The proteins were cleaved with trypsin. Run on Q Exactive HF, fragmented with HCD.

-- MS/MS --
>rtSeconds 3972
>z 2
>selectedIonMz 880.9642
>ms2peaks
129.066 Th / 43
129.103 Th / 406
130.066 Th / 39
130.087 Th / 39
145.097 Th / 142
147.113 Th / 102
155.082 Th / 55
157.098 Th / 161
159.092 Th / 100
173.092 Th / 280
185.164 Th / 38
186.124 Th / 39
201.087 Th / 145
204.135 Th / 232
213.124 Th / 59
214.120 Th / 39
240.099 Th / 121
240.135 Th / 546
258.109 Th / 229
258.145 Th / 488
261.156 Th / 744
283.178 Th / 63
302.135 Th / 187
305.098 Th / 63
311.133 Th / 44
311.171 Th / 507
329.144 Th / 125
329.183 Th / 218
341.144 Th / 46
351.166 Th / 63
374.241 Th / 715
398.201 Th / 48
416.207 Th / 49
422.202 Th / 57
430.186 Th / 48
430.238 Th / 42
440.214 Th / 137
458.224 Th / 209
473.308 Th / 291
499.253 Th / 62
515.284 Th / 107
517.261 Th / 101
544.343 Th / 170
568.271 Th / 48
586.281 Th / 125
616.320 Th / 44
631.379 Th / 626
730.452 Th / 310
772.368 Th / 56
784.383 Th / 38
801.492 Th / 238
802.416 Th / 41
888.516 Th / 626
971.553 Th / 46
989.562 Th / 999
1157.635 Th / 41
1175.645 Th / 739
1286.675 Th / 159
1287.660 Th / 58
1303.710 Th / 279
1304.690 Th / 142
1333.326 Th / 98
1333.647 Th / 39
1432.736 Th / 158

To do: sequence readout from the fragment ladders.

With m/z 880.9642 and charge 2+, the precursor has a neutral mass of 1759.914 Da.

Stepping through the y ions from the C-terminus, beginning from water plus a proton (19.018):
y1 147.113: +128.095 = K
y2 204.135: +57.022 = G
y3 261.156: +57.021 = G
y4 374.241: +113.085 = L/I
y5 473.308: +99.067 = V
y6 544.343: +71.035 = A
y7 631.379: +87.036 = S
y8 730.452: +99.073 = V
y9 801.492: +71.040 = A
y10 888.516: +87.024 = S
y11 989.562: +101.046 = T
y12 1175.645: +186.083 = W
y13 1303.710: +128.065 = Q
y14 1432.736: +129.026 = E
Gap from the last y ion to MH+: 328.19 = an unassigned stretch

Take a proton (1.007) as the start and read the b series from the N-terminus:
b 157.098: +156.091 = a gap that may be R, or G + V (this step gives no order)
b 258.145: +101.047 = T
b 329.183: +71.038 = A
b 458.224: +129.041 = E
b 586.281: +128.057 = Q
b 772.368: +186.087 = W

Sequence with mass gaps: [156.091 Da]TAEQWTSAVSAVLGGK. Each L may be isoleucine.

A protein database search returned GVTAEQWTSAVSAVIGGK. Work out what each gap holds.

156.091 = GV (calculated 156.090)
Peptide mass: 1759.910 Da (calculated).

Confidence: confident
Labelled peaks:
989.562 y11
261.156 y3
1175.645 y12
374.241 y4
631.379 y7
888.516 y10
240.135 b3-H2O
311.171 b4-H2O
258.145 b3
129.103 a2
730.452 y8
473.308 y5
173.092 int(TA)
1303.710 y13
801.492 y9
204.135 y2
258.109 int(EQ)
329.183 b4
458.224 b5
302.135 int(TAE)
544.343 y6
157.098 b2
1286.675 y13-NH3
1432.736 y14
201.087 int(AE)
145.097 int(TA-CO)
440.214 b5-H2O
586.281 b6
329.144 int(AEQ)
240.099 int(EQ-H2O)
147.113 y1
159.092 imm. W
772.368 b7
155.082 int(TA-H2O)
568.271 b6-H2O
971.553 y11-H2O
311.133 int(AEQ-H2O)
1157.635 y12-H2O
130.087 y1-NH3
186.124 y2-H2O